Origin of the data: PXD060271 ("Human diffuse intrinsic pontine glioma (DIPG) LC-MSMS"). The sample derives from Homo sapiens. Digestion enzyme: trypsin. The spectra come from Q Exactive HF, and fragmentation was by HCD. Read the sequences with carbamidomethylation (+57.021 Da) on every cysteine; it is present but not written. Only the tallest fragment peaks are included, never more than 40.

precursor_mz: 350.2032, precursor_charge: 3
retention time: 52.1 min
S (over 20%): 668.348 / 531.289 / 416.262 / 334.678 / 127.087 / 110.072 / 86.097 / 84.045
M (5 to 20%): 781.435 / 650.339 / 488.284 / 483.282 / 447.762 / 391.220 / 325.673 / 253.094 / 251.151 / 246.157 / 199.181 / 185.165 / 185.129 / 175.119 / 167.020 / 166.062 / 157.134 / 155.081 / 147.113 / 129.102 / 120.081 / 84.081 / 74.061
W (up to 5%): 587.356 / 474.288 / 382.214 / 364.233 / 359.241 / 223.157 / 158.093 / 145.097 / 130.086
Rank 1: T[Dehydrated]ALIHDGLAR, good
Molecular formula: C46H77N15O13; Calculated mass: 1047.5825 Da; Mass error: +5.0 ppm; Explained intensity: 73%; Bond coverage: 9 of 9; Protein: Small ribosomal subunit protein eS12 (RPS12, P25398); Neutral mass: 1047.588 Da; Order taken from the database: none
Labelled peaks:
86.097	imm(L/I)
334.678	y6 2+
531.289	y5
668.348	y6
110.072	imm(H)
127.087	a2
416.262	y4
175.119	y1
157.134	AL-CO internal
391.220	y7 2+
155.081	b2
185.129	AL internal
781.435	y7
253.094	HD internal
325.673	y6-H2O 2+
251.151	IH internal
246.157	y2
650.339	y6-H2O
483.282	y9 2+
447.762	y8 2+
223.157	IH-CO internal
382.214	y7-H2O 2+
158.093	y1-NH3
364.233	LIH internal
359.241	y3